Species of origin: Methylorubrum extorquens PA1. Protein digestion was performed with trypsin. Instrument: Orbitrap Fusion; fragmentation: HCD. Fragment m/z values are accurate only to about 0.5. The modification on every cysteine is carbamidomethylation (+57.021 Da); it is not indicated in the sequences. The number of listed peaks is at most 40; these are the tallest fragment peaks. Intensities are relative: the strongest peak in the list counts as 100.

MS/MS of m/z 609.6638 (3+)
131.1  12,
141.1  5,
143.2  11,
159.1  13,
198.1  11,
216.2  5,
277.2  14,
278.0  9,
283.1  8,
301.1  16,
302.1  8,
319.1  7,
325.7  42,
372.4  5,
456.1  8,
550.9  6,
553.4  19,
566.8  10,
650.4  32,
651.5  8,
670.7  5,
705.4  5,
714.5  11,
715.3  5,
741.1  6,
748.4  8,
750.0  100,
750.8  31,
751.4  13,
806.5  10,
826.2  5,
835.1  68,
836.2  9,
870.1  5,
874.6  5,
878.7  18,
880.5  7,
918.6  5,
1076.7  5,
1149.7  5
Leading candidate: ASGIAYRVEETPPPIAR
Certainty: secure, 99%
Modifications: none
Formula: C81H131N23O25
Monoisotopic mass: 1825.9686 Da
Precursor error: +0.5 ppm
Matched intensity: 70%
Bond coverage: 9 of 16
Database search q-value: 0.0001
Precursor neutral mass: 1825.970 Da
Residues the ladder does not order: Y6-E9, P13-R17
Interpreted peaks:
553.4 → y5
277.2 → y5++
650.4 → y6
325.7 → y6++
751.4 → y7
880.5 → y8
714.5 → y12++
750.0 → y13++
806.5 → y14++
835.1 → y15++
878.7 → y16++
159.1 → b2
216.2 → b3
1076.7 → b10
705.4 → y12-H2O++
741.1 → y13-H2O++
141.1 → b2-H2O
198.1 → b3-H2O
131.1 → a2
651.5 → y6 M+1